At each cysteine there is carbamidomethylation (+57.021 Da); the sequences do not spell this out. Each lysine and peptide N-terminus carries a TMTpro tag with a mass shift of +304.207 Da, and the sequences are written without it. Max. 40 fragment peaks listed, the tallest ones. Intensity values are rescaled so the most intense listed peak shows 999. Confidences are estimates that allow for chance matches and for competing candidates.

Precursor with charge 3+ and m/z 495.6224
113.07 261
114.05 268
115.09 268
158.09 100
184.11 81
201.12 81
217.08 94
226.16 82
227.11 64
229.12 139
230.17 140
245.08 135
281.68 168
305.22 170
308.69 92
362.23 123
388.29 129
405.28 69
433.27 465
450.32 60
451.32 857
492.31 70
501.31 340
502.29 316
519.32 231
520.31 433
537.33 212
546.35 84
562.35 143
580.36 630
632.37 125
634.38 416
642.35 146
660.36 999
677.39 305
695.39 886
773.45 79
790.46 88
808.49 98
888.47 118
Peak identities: 201.12 (internal ID-CO), 217.08 (internal DE-CO), 229.12 (internal ID), 245.08 (internal DE), 281.68 (y2-H2O++), 305.22 (cleaved tag), 362.23 (b1), 405.28 (a2), 433.27 (b2), 451.32 (y1), 492.31 (a3), 502.29 (b3-H2O), 520.31 (b3), 562.35 (y2-H2O), 580.36 (y2), 660.36 (b4-NH3), 677.39 (b4), 695.39 (y3), 773.45 (b5-NH3), 790.46 (b5), 808.49 (y4), 888.47 (b6-NH3)
Call: GASR[Deamidated]IDEK (confidence 0.90)
Modified residues: citrullination on R4
Elemental formula: C51[13C]14H111N13[15N]4O21
Precursor error: -2.5 ppm
Explained intensity: 68%
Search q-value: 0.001
Observed mass: 1483.845 Da
Residues the ladder does not order: none

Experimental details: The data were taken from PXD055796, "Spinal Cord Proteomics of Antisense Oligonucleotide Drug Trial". The specimen is from Homo sapiens. Urea lysis, LysC/trypsin digestion, HLB desalting, TMT labelling with a pooled internal standard per batch, high-pH reversed-phase offline fractionation, nano C18 180-min gradient, data-dependent HCD MS/MS on Orbitrap Astral. Sample conditions: run type: fraction series; material: spinal cord tissue; extract: high-pH reversed-phase peptide fraction; fraction: 60. The proteins were cleaved with trypsin. Which instrument and fragmentation? Orbitrap Astral and HCD.